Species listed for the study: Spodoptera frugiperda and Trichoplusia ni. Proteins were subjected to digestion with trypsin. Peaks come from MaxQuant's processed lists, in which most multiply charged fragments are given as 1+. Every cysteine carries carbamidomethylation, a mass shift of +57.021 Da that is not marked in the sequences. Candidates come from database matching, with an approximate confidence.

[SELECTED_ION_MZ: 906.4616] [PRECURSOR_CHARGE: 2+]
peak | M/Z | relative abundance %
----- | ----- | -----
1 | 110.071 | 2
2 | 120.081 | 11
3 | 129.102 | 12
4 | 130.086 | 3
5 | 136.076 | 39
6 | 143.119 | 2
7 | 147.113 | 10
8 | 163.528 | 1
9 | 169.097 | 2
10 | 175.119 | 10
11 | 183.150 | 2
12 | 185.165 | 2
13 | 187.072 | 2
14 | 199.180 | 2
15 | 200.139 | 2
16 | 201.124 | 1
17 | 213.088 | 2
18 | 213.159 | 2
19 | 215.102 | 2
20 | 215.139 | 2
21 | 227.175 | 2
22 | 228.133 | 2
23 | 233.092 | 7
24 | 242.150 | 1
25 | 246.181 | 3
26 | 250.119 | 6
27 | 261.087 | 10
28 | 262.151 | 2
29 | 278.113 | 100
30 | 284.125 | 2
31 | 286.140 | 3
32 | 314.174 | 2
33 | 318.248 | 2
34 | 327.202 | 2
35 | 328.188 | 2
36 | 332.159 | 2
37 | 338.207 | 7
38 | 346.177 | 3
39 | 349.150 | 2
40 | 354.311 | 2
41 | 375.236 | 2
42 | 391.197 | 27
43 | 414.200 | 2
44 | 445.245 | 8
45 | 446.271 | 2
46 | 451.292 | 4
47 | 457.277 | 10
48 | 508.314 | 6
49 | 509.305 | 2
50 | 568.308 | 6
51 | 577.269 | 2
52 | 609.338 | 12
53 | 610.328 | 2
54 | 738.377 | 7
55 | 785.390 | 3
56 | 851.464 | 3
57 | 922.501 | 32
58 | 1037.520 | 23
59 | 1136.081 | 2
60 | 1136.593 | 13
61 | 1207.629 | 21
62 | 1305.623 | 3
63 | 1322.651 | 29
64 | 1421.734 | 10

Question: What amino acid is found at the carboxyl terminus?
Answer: It is arginine (R).

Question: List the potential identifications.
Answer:
* YNLVDAVDALEYALSR - very high

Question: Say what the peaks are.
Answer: imm Y = 136.076, y(1) = 175.119, internal LV-CO = 185.165, internal DA = 187.072, internal NL-CO = 200.139, internal LS = 201.124, internal LV = 213.159, internal VD = 215.102, internal NL = 228.133, a(2) = 250.119, b(2)-NH3 = 261.087, y(2) = 262.151, b(2) = 278.113, internal VDA = 286.140, internal NLV = 327.202, internal LVD = 328.188, y(3) = 375.236, b(3) = 391.197, y(4) = 446.271, y(5) = 609.338, y(6) = 738.377, y(7) = 851.464, y(8) = 922.501, y(9) = 1037.520, y(10) = 1136.593, y(11) = 1207.629, y(12)-NH3 = 1305.623, y(12) = 1322.651, y(13) = 1421.734

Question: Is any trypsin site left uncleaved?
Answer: No missed sites.

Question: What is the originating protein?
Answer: SFRICE_002823 (SFRICE_002823, A0A2H1V631, Spodoptera frugiperda), residues 579 to 594; it is shared, with other genes numbering 1.